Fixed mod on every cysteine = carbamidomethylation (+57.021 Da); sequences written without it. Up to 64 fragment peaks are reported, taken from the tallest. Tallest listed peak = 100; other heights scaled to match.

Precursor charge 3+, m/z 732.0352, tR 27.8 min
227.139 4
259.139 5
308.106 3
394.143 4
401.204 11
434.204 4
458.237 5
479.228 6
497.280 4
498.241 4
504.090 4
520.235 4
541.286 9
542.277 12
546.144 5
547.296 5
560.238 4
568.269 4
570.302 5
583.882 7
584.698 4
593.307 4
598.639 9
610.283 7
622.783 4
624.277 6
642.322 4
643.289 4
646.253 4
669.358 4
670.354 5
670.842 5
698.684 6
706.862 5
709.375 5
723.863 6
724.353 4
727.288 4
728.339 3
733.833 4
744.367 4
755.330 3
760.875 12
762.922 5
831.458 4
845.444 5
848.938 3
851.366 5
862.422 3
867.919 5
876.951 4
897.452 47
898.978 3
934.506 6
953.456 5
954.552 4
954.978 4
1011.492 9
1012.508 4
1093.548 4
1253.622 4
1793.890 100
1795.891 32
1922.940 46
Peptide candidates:
  TAVEPQVMGRPVMAADHGATR, probable, 90%
Mods: none; Formula: C91H152N30O29S2; Precursor error: +2.5 ppm; Share of listed intensity explained: 42%; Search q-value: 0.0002; Order taken from the database: T1-V3, P5-D16, H17-R21
Fragment annotation: y5 = 541.286 | y17 = 1793.890 | y17++ = 897.452 | y18 +E = 1922.940 | b4 = 401.204 | y2-NH3 = 259.139 | y18-NH3++ = 953.456

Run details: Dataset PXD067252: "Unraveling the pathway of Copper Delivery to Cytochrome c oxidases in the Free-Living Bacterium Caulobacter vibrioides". This one is from Caulobacter vibrioides NA1000. The sample: strain: NA1000; material: whole cells. Peptides were generated by digestion with trypsin. MS/MS acquired on timsTOF Pro.